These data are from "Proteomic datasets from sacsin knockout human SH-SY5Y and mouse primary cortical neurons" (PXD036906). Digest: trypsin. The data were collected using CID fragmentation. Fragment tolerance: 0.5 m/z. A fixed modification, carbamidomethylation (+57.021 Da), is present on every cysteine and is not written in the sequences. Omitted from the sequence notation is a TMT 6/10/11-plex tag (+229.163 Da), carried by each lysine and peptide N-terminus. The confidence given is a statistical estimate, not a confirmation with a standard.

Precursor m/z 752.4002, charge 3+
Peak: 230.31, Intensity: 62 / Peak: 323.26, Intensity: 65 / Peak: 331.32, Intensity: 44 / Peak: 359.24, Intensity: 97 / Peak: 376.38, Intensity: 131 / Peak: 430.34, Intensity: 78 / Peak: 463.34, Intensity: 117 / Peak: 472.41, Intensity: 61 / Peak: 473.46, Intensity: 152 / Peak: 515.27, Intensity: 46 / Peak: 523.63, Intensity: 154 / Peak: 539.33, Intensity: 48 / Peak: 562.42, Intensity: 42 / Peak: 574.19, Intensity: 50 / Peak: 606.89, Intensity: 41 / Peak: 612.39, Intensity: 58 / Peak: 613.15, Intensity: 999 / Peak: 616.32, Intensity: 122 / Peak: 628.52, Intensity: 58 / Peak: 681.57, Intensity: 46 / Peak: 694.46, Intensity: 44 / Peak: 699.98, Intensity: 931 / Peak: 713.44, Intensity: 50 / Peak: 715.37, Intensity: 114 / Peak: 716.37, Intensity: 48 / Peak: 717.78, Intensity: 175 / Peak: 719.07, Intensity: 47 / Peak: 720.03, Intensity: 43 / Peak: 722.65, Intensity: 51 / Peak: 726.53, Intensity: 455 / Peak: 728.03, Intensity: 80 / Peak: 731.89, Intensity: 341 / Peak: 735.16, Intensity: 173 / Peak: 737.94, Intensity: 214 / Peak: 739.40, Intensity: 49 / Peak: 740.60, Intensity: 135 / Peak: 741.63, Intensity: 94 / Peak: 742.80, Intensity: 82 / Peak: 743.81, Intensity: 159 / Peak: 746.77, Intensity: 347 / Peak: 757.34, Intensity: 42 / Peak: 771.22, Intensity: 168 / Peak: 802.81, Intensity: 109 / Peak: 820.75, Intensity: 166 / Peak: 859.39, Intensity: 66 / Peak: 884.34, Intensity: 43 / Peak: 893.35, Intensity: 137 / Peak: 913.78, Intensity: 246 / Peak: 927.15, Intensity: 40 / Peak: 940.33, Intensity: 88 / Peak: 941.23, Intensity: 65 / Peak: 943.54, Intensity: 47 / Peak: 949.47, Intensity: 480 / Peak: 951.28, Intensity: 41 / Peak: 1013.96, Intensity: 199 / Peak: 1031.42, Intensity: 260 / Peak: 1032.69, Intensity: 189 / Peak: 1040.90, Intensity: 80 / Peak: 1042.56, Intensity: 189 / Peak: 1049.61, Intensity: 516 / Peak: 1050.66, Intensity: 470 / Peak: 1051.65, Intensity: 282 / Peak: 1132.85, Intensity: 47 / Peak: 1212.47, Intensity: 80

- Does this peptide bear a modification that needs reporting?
  No, none.

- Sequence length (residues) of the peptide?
  14 residues.

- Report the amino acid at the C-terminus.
  That is lysine (K).

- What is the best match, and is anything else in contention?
  EAWVSNDTYWELRK, 0.99

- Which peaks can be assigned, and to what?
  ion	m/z
y3(2+)	323.26
a1	331.32
b1	359.24
y1	376.38
b2	430.34
y2-NH3	515.27
y6(2+)	562.42
y7(2+)	613.15
b3	616.32
y3-NH3	628.52
b4	715.37
b4 M+1	716.37
precursor-H2O(3+)	746.77
y10(2+)	771.22
y11(2+)	820.75
y12(2+)	913.78
b13(2+) or y13-H2O(2+)	940.33
y5-NH3	943.54
y13(2+)	949.47
b7	1031.42

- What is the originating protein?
  Oxysterol-binding protein-related protein 6 (Osbpl6, Q8BXR9), residues 933 to 946.